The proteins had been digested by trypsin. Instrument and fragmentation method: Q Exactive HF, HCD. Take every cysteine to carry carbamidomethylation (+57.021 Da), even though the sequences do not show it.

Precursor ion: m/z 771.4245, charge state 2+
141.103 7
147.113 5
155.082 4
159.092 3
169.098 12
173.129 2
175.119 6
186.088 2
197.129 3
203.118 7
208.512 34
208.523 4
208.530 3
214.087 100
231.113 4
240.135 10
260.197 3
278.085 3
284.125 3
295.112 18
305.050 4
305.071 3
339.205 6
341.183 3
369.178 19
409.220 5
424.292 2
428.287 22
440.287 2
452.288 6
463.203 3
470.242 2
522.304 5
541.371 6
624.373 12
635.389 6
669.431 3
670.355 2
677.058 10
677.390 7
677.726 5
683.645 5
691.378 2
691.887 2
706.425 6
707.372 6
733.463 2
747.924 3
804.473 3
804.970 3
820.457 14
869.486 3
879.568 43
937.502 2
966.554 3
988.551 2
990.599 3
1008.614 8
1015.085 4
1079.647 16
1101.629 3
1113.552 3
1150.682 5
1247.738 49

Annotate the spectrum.
147.11 (y1) | 231.11 (b2-CH4SO) | 240.14 (internal-PAA) | 260.20 (y2) | 295.11 (b2) | 339.21 (internal-PLQ) | 369.18 (internal-PAAE) | 428.29 (y4) | 440.29 (y8^2+) | 452.29 (internal-PLQL) | 463.20 (b4) | 470.24 (b5-CH4SO) | 541.37 (y5) | 624.37 (y12^2+) | 669.43 (y6) | 879.57 (y8) | 990.60 (y9-H2O) | 1008.61 (y9) | 1079.65 (y10) | 1150.68 (y11) | 1247.74 (y12)

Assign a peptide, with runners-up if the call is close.
1. FM[+15.9949]PAAEPLQLPAIK | very strong

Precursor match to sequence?
The computed m/z is 771.4234; the error is therefore +1.4 ppm.

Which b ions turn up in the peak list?
b2 and b4.

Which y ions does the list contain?
y1, y2, y4, y5, y6, y8, y9, y10, y11 and y12.